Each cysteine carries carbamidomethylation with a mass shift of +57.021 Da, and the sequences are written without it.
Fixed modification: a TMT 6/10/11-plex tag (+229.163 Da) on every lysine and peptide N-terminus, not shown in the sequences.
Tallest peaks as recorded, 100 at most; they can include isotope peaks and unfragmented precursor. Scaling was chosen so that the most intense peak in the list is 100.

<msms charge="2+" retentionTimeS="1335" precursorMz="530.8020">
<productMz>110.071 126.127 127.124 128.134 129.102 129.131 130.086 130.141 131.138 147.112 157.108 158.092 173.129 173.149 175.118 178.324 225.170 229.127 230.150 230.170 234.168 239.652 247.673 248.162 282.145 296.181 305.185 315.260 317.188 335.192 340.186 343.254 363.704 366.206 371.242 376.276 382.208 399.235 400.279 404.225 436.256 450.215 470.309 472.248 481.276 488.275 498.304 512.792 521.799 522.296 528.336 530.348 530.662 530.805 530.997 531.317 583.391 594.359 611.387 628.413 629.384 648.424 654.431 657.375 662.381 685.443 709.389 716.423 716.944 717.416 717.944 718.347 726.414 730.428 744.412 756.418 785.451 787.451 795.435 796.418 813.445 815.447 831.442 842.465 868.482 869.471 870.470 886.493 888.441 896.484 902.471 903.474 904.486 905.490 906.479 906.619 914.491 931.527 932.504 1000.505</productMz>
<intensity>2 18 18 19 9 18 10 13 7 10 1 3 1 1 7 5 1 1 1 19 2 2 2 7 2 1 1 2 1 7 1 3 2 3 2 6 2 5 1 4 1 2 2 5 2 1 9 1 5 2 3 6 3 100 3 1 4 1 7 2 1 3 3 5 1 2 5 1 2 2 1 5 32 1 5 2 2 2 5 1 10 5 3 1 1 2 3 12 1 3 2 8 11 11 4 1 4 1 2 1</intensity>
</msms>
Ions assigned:
y1 +R 175.118
y3 +AA 317.188
y4 +S 404.225
y7 +GQE 718.347
b1 +L 343.254
b2 +G 400.279
b3 +Q 528.336
b4 +E 657.375
b5 +S 744.412
b6 +A 815.447
b7 +A 886.493
y1-H2O 157.108
y1-NH3 158.092
y2-NH3 229.127
b7-H2O 868.482
b7-NH3 869.471
a1 315.260
a4 629.384
a6 787.451
precursor-H2O^2 521.799
precursor^2 530.805
cleaved tag 230.170
reporter 126.127
reporter 127.124
reporter 128.134
reporter 129.131
reporter 130.141
reporter 131.138
precursor-H2O^2 M+1 522.296
Likeliest peptide: LGQESAAR
ID confidence: 0.99
PTMs: only the fixed ones
Molecular formula: C41[13C]4H78N13[15N]O15
Calculated mass: 1059.5876 Da
Error: +1.8 ppm
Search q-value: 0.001
Taxon: Homo sapiens

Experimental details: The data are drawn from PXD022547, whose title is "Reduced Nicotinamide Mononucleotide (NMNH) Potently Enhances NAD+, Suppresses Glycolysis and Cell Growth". The sample was sourced from Homo sapiens. Proteolysis was carried out with trypsin. Spectra from Orbitrap Fusion Lumos, fragmentation method HCD.